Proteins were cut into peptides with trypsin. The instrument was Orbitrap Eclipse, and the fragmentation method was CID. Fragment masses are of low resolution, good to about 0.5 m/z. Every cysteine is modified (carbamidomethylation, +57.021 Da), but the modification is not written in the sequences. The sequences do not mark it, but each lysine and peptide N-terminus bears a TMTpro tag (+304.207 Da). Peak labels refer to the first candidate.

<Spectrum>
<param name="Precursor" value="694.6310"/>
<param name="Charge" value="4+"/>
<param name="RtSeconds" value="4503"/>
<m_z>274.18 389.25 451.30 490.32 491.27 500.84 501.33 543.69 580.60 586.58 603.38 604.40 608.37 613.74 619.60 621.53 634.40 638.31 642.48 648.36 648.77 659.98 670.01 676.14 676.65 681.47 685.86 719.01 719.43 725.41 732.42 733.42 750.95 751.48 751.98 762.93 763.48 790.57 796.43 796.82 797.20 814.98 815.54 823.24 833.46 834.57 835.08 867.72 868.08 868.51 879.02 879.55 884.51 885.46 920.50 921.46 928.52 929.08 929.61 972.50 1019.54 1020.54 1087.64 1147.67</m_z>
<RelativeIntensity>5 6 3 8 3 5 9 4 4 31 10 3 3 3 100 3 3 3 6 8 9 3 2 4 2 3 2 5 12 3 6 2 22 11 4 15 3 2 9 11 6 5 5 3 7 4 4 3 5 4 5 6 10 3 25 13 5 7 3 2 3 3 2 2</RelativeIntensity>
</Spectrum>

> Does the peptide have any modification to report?
No modification to report.

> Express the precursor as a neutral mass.
2774.495 Da [(m/z − 1.00728) × 4].

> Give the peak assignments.
y2: 274.18
y3: 389.25
y4: 490.32
y4 13C: 491.27
y9-H2O++: 501.33
y5: 603.38
y5 13C: 604.40
b5++: 608.37
y6: 732.42
y6 13C: 733.42
b8++: 750.95
b9++: 814.98
y7: 833.46
y7 13C: 834.57
b10++: 879.02
y8: 920.50
y8 13C: 921.46
b11++: 928.52
y9: 1019.54
y10: 1147.67

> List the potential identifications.
VYTDKDGIQQVSTEITDVR
Probability correct: 99%

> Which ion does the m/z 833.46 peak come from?
The ion y7 gives the peak at m/z 833.46; it corresponds to the last 7 residues (TEITDVR), charge 1+.

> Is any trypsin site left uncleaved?
Yes; the enzyme missed 1, after K5.

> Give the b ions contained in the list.
b5, b8, b9, b10 and b11.